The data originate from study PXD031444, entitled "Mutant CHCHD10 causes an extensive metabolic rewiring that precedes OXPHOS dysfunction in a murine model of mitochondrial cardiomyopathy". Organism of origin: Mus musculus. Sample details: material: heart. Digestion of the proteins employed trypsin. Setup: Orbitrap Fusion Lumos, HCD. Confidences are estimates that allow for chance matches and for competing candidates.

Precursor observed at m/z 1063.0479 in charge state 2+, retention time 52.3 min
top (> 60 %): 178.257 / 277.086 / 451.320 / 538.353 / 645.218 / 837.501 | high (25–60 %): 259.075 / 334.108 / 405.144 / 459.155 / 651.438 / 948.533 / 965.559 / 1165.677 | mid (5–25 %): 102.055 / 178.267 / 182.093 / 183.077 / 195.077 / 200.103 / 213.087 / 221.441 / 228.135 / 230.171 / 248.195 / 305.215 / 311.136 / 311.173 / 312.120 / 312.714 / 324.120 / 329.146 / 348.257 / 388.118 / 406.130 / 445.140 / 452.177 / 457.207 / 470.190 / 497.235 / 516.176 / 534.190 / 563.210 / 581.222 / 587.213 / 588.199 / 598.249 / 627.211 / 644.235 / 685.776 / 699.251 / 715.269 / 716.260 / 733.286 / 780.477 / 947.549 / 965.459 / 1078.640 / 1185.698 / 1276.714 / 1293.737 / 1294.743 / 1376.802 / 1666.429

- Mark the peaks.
  451.320 y1 +K[TMTpro]
538.353 y2 +S
651.438 y3 +L
780.477 y4 +E
837.501 y5 +G
965.559 y6 +Q
1078.640 y7 +I
1165.677 y8 +S
1293.737 y9 +Q
200.103 b2 +QA
329.146 b3 +E
733.286 b7
947.549 y6-H2O
948.533 y6-NH3
1276.714 y9-NH3
182.093 b2-H2O
183.077 b2-NH3
311.136 b3-H2O
312.120 b3-NH3
459.155 b4-NH3
587.213 b5-H2O
588.199 b5-NH3
598.249 b6-CH4SO
644.235 b6-H2O
645.218 b6-NH3
715.269 b7-H2O
716.260 b7-NH3
228.135 int(VQ)
259.075 int(EM[Oxidation]-H2O)
277.086 int(EM[Oxidation])
334.108 int(M[Oxidation]EG)
388.118 int(EM[Oxidation]E-H2O)
405.144 int(M[Oxidation]EGA)
406.130 int(EM[Oxidation]E)
102.055 imm. E
305.215 whole tag
1294.743 y9+i

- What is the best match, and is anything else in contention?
  QAEM[Oxidation]EGAVQSIQGELSK[TMTpro] [0.99]